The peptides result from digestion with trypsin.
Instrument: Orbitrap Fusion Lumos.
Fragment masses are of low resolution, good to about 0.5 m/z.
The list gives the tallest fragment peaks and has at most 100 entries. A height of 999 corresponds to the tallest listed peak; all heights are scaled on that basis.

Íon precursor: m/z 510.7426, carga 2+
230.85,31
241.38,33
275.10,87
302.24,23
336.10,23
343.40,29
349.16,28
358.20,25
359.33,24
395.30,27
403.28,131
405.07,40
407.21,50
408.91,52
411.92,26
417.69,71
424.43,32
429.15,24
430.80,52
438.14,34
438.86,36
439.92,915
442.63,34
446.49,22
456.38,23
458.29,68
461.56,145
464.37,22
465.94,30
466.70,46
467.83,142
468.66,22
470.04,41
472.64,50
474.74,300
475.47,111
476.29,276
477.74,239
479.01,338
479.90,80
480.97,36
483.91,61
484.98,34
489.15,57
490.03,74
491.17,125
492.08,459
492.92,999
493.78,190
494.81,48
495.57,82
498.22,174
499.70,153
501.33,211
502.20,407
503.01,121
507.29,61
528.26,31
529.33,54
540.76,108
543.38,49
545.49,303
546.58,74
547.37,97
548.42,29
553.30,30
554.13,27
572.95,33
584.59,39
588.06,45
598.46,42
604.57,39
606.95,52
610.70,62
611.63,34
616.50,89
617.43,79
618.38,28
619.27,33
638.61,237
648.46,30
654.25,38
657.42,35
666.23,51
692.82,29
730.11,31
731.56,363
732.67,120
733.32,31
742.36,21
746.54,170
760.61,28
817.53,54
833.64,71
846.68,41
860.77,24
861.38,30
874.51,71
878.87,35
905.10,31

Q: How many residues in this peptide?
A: The peptide is 11 residues long.

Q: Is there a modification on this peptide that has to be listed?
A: Yes. Modification list: oxidation on M3.

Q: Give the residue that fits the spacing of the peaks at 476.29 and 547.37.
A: The separation is 71.08, consistent with alanine (A) at residue mass 71.04.

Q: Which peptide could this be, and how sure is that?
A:
1. AAM(+15.99)DAAAQAGK, 0.99

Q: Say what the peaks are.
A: y3 275.10, y4 403.28, y9++ 439.92, b5-H2O 458.29, y5 474.74, y10++ 475.47, b5 476.29, prec-H2O++ 502.20, b6-H2O 529.33, y6 545.49, y6 isotope 546.58, b6 547.37, b6 isotope 548.42, y7 616.50, y8 731.56, y8 isotope 732.67, b8 746.54, b9 817.53, b10 874.51